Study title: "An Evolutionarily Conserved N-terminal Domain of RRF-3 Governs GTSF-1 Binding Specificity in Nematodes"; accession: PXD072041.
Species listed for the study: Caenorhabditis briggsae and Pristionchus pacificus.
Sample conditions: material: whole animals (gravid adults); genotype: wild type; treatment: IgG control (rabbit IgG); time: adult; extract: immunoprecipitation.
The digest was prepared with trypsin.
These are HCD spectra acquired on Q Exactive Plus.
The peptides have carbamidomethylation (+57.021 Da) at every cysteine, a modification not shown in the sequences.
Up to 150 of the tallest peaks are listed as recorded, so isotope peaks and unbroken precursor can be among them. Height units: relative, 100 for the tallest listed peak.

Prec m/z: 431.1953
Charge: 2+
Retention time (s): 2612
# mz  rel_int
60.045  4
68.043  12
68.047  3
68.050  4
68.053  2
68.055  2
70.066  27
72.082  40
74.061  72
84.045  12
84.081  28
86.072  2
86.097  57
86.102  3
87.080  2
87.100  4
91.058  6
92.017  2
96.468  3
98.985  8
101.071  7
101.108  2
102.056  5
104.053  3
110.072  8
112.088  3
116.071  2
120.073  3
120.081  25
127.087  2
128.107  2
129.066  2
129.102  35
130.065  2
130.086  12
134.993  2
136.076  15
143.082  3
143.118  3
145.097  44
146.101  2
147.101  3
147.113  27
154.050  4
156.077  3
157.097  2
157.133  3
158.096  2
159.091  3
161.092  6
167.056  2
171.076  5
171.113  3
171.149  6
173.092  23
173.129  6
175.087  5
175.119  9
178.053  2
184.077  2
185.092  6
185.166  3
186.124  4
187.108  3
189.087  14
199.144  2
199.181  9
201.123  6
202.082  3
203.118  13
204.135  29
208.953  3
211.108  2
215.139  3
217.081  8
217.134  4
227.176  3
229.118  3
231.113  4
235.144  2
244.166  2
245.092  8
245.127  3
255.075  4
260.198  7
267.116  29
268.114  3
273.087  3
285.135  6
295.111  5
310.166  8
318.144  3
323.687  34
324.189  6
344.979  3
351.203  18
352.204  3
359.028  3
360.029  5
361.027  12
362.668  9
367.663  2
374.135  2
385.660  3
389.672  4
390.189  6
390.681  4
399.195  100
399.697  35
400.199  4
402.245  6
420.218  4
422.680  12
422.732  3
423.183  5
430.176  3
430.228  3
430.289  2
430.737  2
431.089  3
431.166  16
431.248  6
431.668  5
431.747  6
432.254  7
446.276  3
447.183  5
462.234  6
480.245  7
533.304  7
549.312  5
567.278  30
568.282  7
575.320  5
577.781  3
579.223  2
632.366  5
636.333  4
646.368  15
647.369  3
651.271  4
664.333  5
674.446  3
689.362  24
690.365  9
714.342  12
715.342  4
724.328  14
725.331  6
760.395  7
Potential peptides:
1) M(ox)FSEFGK 99%
Calculated mass: 860.3738 Da
Mass error: +2.6 ppm
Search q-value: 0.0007
Species: Pristionchus pacificus
Observed mass: 860.376 Da
Residues the ladder does not order: none
Assignments:
60.045 → immonium S
84.045 → immonium E-H2O
84.081 → immonium K-NH3
101.108 → immonium K
102.056 → immonium E
104.053 → immonium M
120.081 → immonium F
129.102 → y1-H2O
130.086 → y1-NH3
147.113 → y1
186.124 → y2-H2O
187.108 → y2-NH3
204.135 → y2
231.113 → b2-CH4SO
267.116 → a2
295.111 → b2
318.144 → b3-CH4SO
351.203 → y3
352.204 → y3+i
399.195 → precursor-CH4SO²⁺
399.697 → precursor-CH4SO²⁺+i
400.199 → precursor-CH4SO²⁺+2i
422.680 → precursor-NH3²⁺
423.183 → precursor-NH3²⁺+i
462.234 → y4-H2O
480.245 → y4
567.278 → y5
568.282 → y5+i
714.342 → y6
715.342 → y6+i